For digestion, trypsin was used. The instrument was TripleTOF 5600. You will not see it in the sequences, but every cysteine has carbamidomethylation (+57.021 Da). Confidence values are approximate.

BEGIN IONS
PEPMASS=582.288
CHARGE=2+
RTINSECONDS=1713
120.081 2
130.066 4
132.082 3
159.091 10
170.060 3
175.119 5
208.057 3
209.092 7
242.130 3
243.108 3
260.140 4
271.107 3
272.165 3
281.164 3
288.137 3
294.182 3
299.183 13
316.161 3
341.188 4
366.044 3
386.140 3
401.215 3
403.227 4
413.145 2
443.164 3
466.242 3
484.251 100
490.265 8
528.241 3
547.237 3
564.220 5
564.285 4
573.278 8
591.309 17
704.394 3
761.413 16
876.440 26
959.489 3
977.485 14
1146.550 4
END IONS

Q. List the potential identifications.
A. WTDGLTSLDR (very high)

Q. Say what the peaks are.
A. [(159.091, "imm(W)"), (175.119, "y1"), (260.140, "a2"), (288.137, "b2"), (403.227, "y3"), (490.265, "y4"), (573.278, "b5"), (591.309, "y5"), (704.394, "y6"), (761.413, "y7"), (876.440, "y8"), (959.489, "y9-H2O"), (977.485, "y9")]

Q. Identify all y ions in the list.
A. y1, y3, y4, y5, y6, y7, y8 and y9.

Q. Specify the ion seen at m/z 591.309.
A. The signal at m/z 591.309 is annotated y5: the last 5 residues (TSLDR), charge 1+.

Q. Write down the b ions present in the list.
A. b2 and b5.

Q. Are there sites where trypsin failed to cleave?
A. It has none.